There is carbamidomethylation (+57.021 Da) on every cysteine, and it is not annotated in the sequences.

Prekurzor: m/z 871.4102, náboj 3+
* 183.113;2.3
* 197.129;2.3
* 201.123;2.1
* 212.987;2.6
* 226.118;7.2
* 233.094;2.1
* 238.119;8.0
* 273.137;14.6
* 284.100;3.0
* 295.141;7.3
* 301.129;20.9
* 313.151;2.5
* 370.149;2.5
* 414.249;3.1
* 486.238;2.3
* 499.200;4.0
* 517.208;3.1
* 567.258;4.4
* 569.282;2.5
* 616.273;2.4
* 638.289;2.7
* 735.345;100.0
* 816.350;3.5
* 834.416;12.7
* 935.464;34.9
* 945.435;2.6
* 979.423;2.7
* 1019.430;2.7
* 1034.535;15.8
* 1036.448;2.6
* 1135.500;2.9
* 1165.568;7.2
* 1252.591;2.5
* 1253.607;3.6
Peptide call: NWSEVAEYGVGPASMVTVPASSMSR (prob. 0.99)
Mass error: +1.6 ppm
Matched intensity: 89%
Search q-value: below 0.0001
Precursor neutral mass: 2611.209 Da
Ion assignments:
183.113	VT-H2O internal
197.129	VP internal
201.123	VT internal
226.118	GPA internal
273.137	a2
284.100	b2-NH3
301.129	b2
313.151	GPAS internal
370.149	b3-H2O
486.238	PASMV internal
499.200	b4-H2O
517.208	b4
567.258	y5
616.273	b5
638.289	y6
735.345	y7
816.350	b7
834.416	y8
935.464	y9
979.423	b8
1019.430	b9-NH3
1034.535	y10
1036.448	b9
1135.500	b10
1165.568	y11
1252.591	y12

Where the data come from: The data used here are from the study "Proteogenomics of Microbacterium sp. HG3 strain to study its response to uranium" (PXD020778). Organism: Microbacterium sp. Protein cleavage by trypsin. The measurements were made on Q Exactive HF.